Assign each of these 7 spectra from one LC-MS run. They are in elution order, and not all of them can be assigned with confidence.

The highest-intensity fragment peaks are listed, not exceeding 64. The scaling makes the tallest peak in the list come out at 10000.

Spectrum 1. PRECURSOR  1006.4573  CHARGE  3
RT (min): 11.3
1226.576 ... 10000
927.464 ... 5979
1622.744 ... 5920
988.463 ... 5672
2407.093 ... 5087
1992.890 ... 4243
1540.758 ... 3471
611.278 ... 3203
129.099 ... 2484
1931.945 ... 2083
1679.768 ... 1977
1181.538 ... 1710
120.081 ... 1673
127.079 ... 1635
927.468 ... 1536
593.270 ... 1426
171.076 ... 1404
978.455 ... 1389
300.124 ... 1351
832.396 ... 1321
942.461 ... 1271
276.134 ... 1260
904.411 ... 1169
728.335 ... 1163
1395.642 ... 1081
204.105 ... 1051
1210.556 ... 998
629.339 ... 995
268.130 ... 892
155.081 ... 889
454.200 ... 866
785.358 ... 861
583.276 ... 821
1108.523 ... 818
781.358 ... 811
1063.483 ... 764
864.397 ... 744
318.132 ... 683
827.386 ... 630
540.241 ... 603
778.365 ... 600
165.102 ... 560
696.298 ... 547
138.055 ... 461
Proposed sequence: GPP[+15.9949]GASGAP[+15.9949]GPQGFQGPP[+15.9949]GEP[+15.9949]GEP[+15.9949]GQTGPAGAR (35%)
What each peak is:
629.339: y_7
927.464: y_10
1226.576: y_13
1622.744: y_17
1679.768: y_18
904.411: y_19++
2407.093: y_25
155.081: b_2
268.130: b_3
540.241: b_7
611.278: b_8
781.358: b_10
1063.483: b_13
1210.556: b_14
1395.642: b_16
593.270: b_8-H2O
988.463: b_12-H2O
171.076: int P[+15.9949]G
276.134: int FQ
120.081: immonium F

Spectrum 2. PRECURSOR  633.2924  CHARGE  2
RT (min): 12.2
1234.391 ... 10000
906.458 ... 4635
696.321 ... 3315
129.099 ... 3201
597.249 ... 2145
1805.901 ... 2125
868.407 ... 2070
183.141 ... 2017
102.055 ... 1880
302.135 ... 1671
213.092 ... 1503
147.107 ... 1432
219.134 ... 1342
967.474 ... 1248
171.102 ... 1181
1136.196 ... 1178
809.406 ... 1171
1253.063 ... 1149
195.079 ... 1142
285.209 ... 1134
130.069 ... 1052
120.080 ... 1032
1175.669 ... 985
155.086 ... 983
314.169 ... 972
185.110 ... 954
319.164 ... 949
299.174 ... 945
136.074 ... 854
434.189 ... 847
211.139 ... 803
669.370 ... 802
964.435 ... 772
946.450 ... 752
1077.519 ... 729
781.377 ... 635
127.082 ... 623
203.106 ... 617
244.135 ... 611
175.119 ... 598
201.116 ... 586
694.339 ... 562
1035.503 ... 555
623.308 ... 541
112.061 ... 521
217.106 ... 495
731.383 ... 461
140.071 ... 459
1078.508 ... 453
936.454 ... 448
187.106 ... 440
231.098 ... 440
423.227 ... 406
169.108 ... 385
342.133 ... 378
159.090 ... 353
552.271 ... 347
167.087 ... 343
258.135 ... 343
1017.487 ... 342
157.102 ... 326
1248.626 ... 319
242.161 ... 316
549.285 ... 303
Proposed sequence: ETEPIVYDGDK (90%)
Theoretical neutral mass: 1264.5823 Da
Share of listed intensity explained: 27%
Order taken from the database: E1-T2, G9-K11
What each peak is:
319.164: y_3
434.189: y_4
597.249: y_5
696.321: y_6
809.406: y_7
906.458: y_8
1035.503: y_9
231.098: b_2
302.135: y_3-NH3
1017.487: y_9-H2O
342.133: b_3-H2O
552.271: b_5-H2O
102.055: a_1
136.074: immonium Y

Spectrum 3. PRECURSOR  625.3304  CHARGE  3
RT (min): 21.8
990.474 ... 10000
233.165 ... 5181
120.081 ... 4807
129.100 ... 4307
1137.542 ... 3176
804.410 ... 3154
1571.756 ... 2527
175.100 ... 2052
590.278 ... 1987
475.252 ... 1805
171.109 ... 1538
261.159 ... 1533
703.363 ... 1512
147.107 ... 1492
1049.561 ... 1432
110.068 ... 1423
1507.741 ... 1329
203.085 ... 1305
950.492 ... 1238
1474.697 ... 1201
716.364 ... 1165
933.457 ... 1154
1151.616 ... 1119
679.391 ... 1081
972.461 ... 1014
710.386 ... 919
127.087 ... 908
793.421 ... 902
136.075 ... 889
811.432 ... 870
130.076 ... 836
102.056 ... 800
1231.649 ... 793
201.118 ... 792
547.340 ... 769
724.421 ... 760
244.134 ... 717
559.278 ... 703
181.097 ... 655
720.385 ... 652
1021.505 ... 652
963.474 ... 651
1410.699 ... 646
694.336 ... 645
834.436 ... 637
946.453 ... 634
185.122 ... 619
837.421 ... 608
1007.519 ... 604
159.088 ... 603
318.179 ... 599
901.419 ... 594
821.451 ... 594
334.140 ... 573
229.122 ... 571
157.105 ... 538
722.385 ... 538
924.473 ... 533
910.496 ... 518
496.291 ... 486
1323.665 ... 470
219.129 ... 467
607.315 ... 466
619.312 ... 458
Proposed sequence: REPLVDTVENSAVNTTK as its M+1 isotope (90%)
Theoretical neutral mass: 1871.9589 Da
Share of listed intensity explained: 17%
Order taken from the database: R1-L4, V5-D6, S11-V13, N14-K17
What each peak is:
720.385: y_7
834.436: y_8
963.474: y_9
496.291: b_4
710.386: b_6
811.432: b_7
910.496: b_8
1410.699: b_13
703.363: y_7-NH3
946.453: y_9-NH3
793.421: b_7-H2O
1507.741: b_14-NH3
804.410: b_15-H2O++
619.312: p-NH3+++
102.056: immonium E

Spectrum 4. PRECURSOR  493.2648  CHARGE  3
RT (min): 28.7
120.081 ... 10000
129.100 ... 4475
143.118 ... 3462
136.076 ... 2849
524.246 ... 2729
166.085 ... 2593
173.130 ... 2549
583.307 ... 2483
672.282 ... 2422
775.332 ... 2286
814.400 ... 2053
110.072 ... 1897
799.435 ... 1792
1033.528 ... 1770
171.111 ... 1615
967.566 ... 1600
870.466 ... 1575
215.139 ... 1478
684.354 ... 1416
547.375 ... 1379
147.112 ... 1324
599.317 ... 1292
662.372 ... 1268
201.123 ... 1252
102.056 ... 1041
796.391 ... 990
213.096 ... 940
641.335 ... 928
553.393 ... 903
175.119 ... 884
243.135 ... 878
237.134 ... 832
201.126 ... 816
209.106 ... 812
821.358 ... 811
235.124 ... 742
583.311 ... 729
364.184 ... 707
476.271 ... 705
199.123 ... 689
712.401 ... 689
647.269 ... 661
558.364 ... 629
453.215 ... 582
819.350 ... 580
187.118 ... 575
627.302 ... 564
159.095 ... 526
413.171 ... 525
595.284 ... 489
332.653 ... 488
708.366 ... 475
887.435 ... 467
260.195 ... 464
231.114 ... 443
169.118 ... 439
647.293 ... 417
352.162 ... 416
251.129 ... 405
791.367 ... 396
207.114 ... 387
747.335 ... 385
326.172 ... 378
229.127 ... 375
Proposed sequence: IETVYASLDSHLK as its M+2 isotope (99%)
Theoretical neutral mass: 1474.7668 Da
Share of listed intensity explained: 21%
Order taken from the database: I1-E2, T3-V4, D9-H11
What each peak is:
147.112: y_1
260.195: y_2
599.317: y_5
712.401: y_6
799.435: y_7
870.466: y_8
1033.528: y_9
243.135: b_2
326.172: b_3-H2O
215.139: a_2
102.056: immonium E
110.072: immonium H
136.076: immonium Y

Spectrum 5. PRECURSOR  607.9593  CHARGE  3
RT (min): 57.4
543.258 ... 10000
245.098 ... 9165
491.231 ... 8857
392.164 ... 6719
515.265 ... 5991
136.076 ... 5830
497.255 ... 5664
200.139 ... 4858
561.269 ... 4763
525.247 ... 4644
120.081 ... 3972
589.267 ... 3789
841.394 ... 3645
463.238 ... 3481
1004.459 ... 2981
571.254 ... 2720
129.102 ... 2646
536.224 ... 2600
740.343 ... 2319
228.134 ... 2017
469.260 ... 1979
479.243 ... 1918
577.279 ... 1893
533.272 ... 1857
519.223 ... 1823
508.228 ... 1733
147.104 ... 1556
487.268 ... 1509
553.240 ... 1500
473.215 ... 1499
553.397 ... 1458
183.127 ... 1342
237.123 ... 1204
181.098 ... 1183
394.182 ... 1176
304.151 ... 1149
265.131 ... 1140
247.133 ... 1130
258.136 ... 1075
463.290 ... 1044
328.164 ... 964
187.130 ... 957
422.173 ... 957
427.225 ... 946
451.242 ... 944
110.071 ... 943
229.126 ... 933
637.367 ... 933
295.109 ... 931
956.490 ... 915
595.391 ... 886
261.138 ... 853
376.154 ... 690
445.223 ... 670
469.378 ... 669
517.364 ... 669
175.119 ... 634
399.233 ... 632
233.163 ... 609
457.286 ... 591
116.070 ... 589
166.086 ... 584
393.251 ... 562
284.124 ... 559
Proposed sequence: NLVEM[+15.9949]LTYTYDSVEK as its M+1 isotope (85%)
Theoretical neutral mass: 1819.8550 Da
Share of listed intensity explained: 19%
Order taken from the database: N1-L2, V3-T7, D11-K15
What each peak is:
577.279: y_5
740.343: y_6
841.394: y_7
1004.459: y_8
228.134: b_2
129.102: y_1-H2O
445.223: y_4-NH3
200.139: a_2
136.076: immonium Y

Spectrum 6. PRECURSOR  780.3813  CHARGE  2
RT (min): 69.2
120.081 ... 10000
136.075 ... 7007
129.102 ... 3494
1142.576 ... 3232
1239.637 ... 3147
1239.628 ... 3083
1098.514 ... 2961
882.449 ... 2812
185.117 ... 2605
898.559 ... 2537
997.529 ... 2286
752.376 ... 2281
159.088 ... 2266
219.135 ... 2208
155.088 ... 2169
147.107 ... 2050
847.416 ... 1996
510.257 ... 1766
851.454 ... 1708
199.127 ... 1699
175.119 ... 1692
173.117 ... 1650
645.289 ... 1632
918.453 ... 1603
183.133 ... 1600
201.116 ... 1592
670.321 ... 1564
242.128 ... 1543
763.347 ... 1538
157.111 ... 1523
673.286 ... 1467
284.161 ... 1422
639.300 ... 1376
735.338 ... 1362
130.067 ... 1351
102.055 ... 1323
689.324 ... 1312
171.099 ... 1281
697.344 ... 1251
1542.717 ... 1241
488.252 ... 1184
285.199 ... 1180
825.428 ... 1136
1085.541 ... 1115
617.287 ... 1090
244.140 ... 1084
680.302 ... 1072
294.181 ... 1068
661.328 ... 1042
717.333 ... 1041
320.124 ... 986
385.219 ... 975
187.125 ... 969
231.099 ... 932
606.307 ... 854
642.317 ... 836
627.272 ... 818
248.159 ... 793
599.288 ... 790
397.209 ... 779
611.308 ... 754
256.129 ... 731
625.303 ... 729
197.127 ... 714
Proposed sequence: N[+0.9840]GFPGSFVIESEFK as its M+1 isotope (90%)
Theoretical neutral mass: 1557.7351 Da
Share of listed intensity explained: 28%
Order taken from the database: N1-F3, G5-F7, S11-E12, F13-K14
What each peak is:
294.181: y_2
510.257: y_4
639.300: y_5
752.376: y_6
851.454: y_7
1142.576: y_10
1239.628: y_11
320.124: b_3
129.102: y_1-H2O
611.308: y_11-H2O++
488.252: int PGSFV
102.055: immonium E
120.081: immonium F

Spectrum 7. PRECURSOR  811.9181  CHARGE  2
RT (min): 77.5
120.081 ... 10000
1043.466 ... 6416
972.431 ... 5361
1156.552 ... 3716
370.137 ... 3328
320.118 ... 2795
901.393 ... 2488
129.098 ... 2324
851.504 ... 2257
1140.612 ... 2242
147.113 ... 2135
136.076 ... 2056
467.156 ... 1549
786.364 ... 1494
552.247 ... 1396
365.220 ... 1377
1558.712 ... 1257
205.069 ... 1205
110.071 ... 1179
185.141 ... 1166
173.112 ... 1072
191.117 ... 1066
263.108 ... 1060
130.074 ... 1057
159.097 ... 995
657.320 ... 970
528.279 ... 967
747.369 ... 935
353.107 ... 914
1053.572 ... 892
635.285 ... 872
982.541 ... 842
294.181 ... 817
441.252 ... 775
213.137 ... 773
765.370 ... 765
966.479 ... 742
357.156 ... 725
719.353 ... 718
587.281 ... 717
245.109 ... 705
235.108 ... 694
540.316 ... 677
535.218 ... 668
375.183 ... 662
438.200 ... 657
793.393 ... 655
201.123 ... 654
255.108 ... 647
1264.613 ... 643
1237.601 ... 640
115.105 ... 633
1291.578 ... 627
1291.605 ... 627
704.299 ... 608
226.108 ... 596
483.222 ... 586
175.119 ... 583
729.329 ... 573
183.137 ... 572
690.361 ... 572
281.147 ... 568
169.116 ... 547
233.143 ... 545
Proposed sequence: [+26.0157]-NNDISAMPTLVFFK (85%)
Theoretical neutral mass: 1621.8174 Da
Share of listed intensity explained: 31%
Order taken from the database: N1-N2, P8-L10
What each peak is:
147.113: y_1
294.181: y_2
441.252: y_3
540.316: y_4
851.504: y_7
982.541: y_8
1053.572: y_9
1140.612: y_10
255.108: b_2
370.137: b_3
483.222: b_4
353.107: b_3-NH3
552.247: b_5-H2O
120.081: immonium F

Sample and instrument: Proteins were proteolysed with trypsin.